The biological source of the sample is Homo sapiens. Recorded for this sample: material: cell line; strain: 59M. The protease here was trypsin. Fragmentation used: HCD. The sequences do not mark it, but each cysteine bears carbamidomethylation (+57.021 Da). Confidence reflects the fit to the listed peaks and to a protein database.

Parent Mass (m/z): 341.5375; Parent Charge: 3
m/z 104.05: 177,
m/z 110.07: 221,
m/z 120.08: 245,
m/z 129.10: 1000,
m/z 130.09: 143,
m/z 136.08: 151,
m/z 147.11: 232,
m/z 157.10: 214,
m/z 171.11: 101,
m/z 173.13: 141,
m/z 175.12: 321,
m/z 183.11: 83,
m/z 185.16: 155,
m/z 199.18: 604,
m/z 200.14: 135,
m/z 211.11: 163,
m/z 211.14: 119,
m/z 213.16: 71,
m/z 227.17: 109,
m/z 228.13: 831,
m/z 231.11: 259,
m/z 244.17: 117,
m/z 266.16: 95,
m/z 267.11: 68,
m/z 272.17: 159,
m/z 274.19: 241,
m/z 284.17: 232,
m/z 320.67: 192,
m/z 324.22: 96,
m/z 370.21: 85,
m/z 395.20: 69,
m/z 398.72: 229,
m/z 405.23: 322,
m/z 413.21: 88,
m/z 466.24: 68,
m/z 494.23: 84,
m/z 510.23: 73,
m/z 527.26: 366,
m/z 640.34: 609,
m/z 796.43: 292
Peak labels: {"110.07": "immonium H", "129.10": "y1-H2O", "130.09": "y1-NH3", "147.11": "y1", "199.18": "a2", "227.17": "b2", "266.16": "y2-H2O", "284.17": "y2", "320.67": "y5^2", "370.21": "y6^2", "395.20": "y3-H2O", "398.72": "y7^2", "413.21": "y3", "494.23": "int INEH", "510.23": "y4-NH3", "527.26": "y4", "640.34": "y5", "796.43": "y7"}
Ranking:
  IIGVINEHK	0.99
Modifications: none
Mass error: -1.3 ppm
Neutral mass: 1021.591 Da
Order taken from the database: none